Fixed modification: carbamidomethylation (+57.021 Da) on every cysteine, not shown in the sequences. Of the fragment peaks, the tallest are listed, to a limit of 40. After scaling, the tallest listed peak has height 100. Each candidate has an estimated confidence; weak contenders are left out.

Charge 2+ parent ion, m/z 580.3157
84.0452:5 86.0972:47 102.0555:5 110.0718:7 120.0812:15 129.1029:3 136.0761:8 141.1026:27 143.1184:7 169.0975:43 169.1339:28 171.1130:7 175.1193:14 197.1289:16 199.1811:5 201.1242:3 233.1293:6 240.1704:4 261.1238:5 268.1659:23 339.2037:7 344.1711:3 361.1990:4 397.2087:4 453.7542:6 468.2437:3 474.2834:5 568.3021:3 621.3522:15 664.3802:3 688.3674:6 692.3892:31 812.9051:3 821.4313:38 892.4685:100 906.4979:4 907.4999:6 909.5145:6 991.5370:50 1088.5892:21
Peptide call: APVAEAFLWR
Estimated confidence: confident
Competing matches: none found
Modifications: none; Elemental formula: C56H82N14O13; Monoisotopic mass: 1158.6186 Da; Bonds covered: 9 of 9; Order taken from the database: none
Matched peaks:
ion	m/z
y7	892.4685
y8	991.5370
imm L/I	86.0972
b2	169.0975
y6	821.4313
y5	692.3892
internal-PV-CO	169.1339
a2	141.1026
b3	268.1659
y9	1088.5892
internal-PV	197.1289
y4	621.3522
imm F	120.0812
y1	175.1193
b4	339.2037
internal-VA-CO	143.1184
internal-VA	171.1130
imm E-H2O	84.0452
imm E	102.0555
y3	474.2834
y2	361.1990
a3	240.1704
internal-PVAE	397.2087
y2-NH3	344.1711
b5	468.2437

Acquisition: Organism: Enterobacter cloacae. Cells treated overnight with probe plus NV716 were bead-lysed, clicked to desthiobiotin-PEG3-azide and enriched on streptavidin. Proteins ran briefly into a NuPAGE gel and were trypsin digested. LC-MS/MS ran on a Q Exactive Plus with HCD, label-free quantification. Recorded for this sample: strain: ATCC 23355; material: cell lysate; extract: streptavidin enrichment of click-labelled proteins. The protein sample was treated with trypsin for digestion. MS/MS acquired on Q Exactive Plus. Where isotope peaks gave a fragment's charge, it was converted to its singly charged m/z.